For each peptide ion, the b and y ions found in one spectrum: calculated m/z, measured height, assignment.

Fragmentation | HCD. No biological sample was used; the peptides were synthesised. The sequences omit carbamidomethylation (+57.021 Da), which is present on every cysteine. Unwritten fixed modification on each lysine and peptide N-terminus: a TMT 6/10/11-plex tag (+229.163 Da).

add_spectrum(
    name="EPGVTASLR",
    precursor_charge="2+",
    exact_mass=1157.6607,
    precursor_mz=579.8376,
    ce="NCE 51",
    peak_mz=[175.1190, 359.2128, 513.2870, 612.3555, 800.4625, 288.2030, 713.4031, 446.2722, 456.2656, 375.2350, 547.3198, 703.4097, 784.4402, 646.3882],
    I=[100, 88, 66, 28, 20, 12, 12, 9, 9, 7, 6, 6, 5, 2],
    ann=["y1", "b1", "b3", "b4", "y8", "y2", "b5", "y4", "b2", "y3", "y5", "y7", "b6", "y6"]
)

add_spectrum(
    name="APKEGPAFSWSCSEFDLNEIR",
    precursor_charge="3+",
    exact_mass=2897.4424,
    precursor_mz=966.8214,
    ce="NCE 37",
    peak_mz=[644.3726, 555.3396, 301.2073, 288.2030, 672.3898, 628.8738, 175.1190, 442.7839, 471.2946, 1369.6052, 906.4680, 1122.5426, 759.3995, 765.4294, 1282.5732, 519.8210, 1299.6284, 1128.0458, 531.2885, 808.9455, 884.5605, 1035.5105, 378.2626, 417.2456, 996.9981, 941.5820, 888.9608, 1109.6719, 1256.7404, 755.5180, 932.4768, 1555.6846, 1642.7166, 1343.7723, 398.2601, 1362.6726, 1789.7850],
    I=[100, 81, 79, 67, 63, 58, 48, 41, 37, 24, 22, 19, 15, 15, 15, 14, 14, 12, 11, 11, 10, 10, 9, 9, 9, 6, 5, 5, 5, 4, 4, 4, 4, 3, 2, 2, 1],
    ann=["y5", "b7²⁺", "b1", "y2", "b9²⁺", "b8²⁺", "y1", "b4²⁺", "b5²⁺", "y11", "y7", "y9", "y6", "b10²⁺", "y10", "b6²⁺", "y20²⁺", "b16²⁺", "y4", "b11²⁺", "b4", "y8", "b3²⁺", "y3", "b14²⁺", "b5", "b12²⁺", "b7", "b8", "b3", "b13²⁺", "y12", "y13", "b9", "b2", "b20²⁺", "y14"]
)

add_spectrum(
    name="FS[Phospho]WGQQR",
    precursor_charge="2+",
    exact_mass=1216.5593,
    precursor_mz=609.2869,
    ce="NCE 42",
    peak_mz=[175.1190, 377.2386, 488.2576, 303.1775, 674.3369, 431.2361, 544.2370],
    I=[100, 40, 22, 18, 17, 5, 1],
    ann=["y1", "b1", "y4", "y2", "y5", "y3", "b2"]
)

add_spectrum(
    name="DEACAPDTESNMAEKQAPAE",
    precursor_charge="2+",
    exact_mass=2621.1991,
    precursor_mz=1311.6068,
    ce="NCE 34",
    peak_mz=[1118.5167, 705.3075, 776.3446, 1154.0353, 474.2397, 988.4243, 345.1971, 1054.4874, 545.2769, 872.5039, 316.1503, 1218.5146, 1238.0802, 1001.5465, 1072.5836, 1846.8690, 1634.7893, 1404.6991, 387.1874, 1203.6241, 1419.5896, 1750.7097, 1305.5466, 1317.6670, 1550.6300, 1621.6671, 219.0975, 1202.5616, 1533.7417, 1749.8163, 1917.9061],
    I=[100, 96, 96, 93, 54, 51, 45, 44, 41, 29, 21, 15, 15, 14, 13, 13, 11, 9, 8, 7, 7, 6, 5, 5, 5, 5, 3, 3, 3, 2, 2],
    ann=["b16²⁺", "b4", "b5", "b17²⁺", "b2", "b7", "b1", "b15²⁺", "b3", "y6", "y3", "b9", "b19²⁺", "y7", "y8", "y15", "y13", "y11", "y4", "y9", "b11", "b14", "b10", "y10", "b12", "b13", "y2", "b18²⁺", "y12", "y14", "y16"]
)

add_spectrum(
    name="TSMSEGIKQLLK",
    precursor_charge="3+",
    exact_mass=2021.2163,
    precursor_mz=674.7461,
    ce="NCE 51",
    peak_mz=[376.2757, 822.3865, 418.2499, 331.2179, 489.3598, 765.3651, 549.2904, 636.3224, 602.4438, 935.4705, 730.5024, 646.8679, 544.3838, 629.4366, 710.8972],
    I=[100, 85, 84, 60, 49, 46, 45, 41, 27, 22, 13, 10, 4, 4, 4],
    ann=["y1", "b6", "b2", "b1", "y2", "b5", "b3", "b4", "y3", "b7", "y4", "b8²⁺", "y5²⁺", "y7²⁺", "b9²⁺"]
)

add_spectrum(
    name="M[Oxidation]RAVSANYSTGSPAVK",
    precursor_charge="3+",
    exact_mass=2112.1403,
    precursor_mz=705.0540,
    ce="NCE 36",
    peak_mz=[643.4340, 376.2757, 475.3441, 322.2206, 546.3813, 787.4875, 888.5352, 975.5672, 730.4661, 488.2658, 613.3135, 735.8641, 692.3480, 569.7975, 705.8749, 663.8373, 1138.6306, 365.7367, 819.9090, 868.9783, 1225.6196, 431.2443, 861.4814, 1470.7208],
    I=[100, 50, 39, 37, 31, 30, 17, 17, 15, 13, 12, 11, 10, 9, 9, 5, 4, 3, 2, 2, 2, 1, 1, 1],
    ann=["y4", "y1", "y2", "y4²⁺", "y3", "y6", "y7", "y8", "y5", "b7²⁺", "b9²⁺", "b12²⁺", "b11²⁺", "b8²⁺", "y12²⁺", "b10²⁺", "y9", "y5²⁺", "b14²⁺", "y15²⁺", "b9", "b6²⁺", "b6", "b12"]
)

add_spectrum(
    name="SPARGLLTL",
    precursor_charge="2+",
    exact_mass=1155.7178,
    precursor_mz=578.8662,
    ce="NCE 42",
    peak_mz=[317.2022, 233.1496, 840.5302, 321.2003, 406.2530, 462.7950, 485.2921, 513.3189, 132.1019, 349.7110, 811.4988, 672.4403, 698.4147, 743.4774, 924.5828, 346.2336, 641.3932],
    I=[100, 75, 52, 49, 33, 33, 30, 30, 25, 25, 6, 4, 3, 3, 3, 1, 1],
    ann=["b1", "y2", "y8", "b4²⁺", "b6²⁺", "b7²⁺", "b3", "b8²⁺", "y1", "b5²⁺", "b6", "y6", "b5", "y7", "b7", "y3", "b4"]
)

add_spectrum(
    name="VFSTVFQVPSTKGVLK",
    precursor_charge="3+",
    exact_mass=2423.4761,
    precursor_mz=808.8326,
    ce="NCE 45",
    peak_mz=[664.3867, 329.2386, 763.4551, 376.2757, 563.3391, 910.5236, 476.3070, 1038.5822, 645.4497, 489.3598, 644.4236, 1287.8401, 1137.6505, 588.4282, 1002.7076, 1190.7872, 501.8574, 693.9579, 1103.7552, 552.3813, 595.8973, 1386.9084, 931.5794, 1662.0354],
    I=[100, 84, 83, 49, 46, 46, 42, 39, 34, 31, 29, 28, 10, 8, 8, 6, 4, 4, 4, 3, 3, 3, 2, 2],
    ann=["b4", "b1", "b5", "y1", "b3", "b6", "b2", "b7", "y4", "y2", "y8²⁺", "y8", "b8", "y3", "y5", "y7", "y5²⁺", "y9²⁺", "y6", "y6²⁺", "y7²⁺", "y9", "y13²⁺", "y11"]
)

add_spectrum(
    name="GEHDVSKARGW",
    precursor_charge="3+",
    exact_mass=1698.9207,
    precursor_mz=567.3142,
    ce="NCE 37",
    peak_mz=[516.8112, 668.3201, 334.6637, 642.8541, 416.2343, 553.2932, 277.1502, 574.3247, 467.2770, 606.3429, 641.8615, 933.5468, 1147.6421, 489.2568, 707.3754, 205.0972, 262.1186, 1032.6152, 287.1917, 384.1979],
    I=[100, 78, 25, 20, 18, 11, 9, 8, 7, 7, 7, 7, 7, 5, 5, 4, 4, 4, 3, 3],
    ann=["y7²⁺", "b4", "b4²⁺", "y9²⁺", "b2", "b3", "b3²⁺", "y8²⁺", "y6²⁺", "b7²⁺", "b8²⁺", "y6", "y8", "y4", "y10²⁺", "y1", "y2", "y7", "b1", "b5²⁺"]
)

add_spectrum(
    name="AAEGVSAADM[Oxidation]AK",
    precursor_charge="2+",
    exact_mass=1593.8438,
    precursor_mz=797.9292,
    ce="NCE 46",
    peak_mz=[301.2073, 558.3085, 501.2870, 372.2444, 657.3769, 376.2757, 744.4089, 447.3128, 1001.5101, 815.4460, 886.4832, 594.3483],
    I=[100, 96, 74, 63, 47, 43, 43, 41, 26, 21, 15, 2],
    ann=["b1", "b4", "b3", "b2", "b5", "y1", "b6", "y2", "b9", "b7", "b8", "y3"]
)

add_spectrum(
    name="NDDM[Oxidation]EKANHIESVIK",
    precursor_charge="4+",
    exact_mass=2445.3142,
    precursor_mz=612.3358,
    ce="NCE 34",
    peak_mz=[376.2757, 489.3598, 804.5028, 675.4603, 696.8451, 574.2670, 510.5855, 588.4282, 459.2401, 604.3051, 639.8237, 917.5869, 344.2131, 620.3051, 721.3024, 798.9955, 532.9995, 994.5480],
    I=[100, 81, 74, 60, 60, 37, 25, 19, 16, 15, 15, 13, 5, 5, 4, 4, 3, 3],
    ann=["y1", "y2", "y5", "y4", "b8²⁺", "b3", "b9³⁺", "y3", "b2", "b6²⁺", "b7²⁺", "y6", "b1", "b12³⁺", "b4", "y10²⁺", "y10³⁺", "y13²⁺"]
)

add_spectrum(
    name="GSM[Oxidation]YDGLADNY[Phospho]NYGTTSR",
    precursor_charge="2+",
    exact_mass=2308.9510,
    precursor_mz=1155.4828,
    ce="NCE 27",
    peak_mz=[1155.5189, 799.3494, 1511.6162, 1512.5916, 521.2591, 175.1190, 684.3224],
    I=[100, 7, 4, 4, 2, 1, 1],
    ann=["b9", "b5", "y13", "b11", "b3", "y1", "b4"]
)

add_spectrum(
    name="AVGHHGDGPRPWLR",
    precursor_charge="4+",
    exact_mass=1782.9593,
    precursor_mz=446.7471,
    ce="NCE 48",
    peak_mz=[301.2073, 175.1190, 457.2972, 400.2757, 571.3351, 441.2589, 288.2030, 594.3561, 474.2823, 286.1712, 527.2831, 480.7461, 366.2112, 394.7219, 412.7481, 443.2304, 452.2354, 537.2898, 595.8125],
    I=[100, 82, 68, 57, 50, 32, 12, 11, 10, 4, 4, 3, 2, 2, 2, 2, 2, 2, 1],
    ann=["b1", "y1", "b3", "b2", "y4", "y7²⁺", "y2", "b4", "y3", "y4²⁺", "y9²⁺", "b8²⁺", "b5²⁺", "b6²⁺", "y6²⁺", "y11³⁺", "b7²⁺", "b13³⁺", "y10²⁺"]
)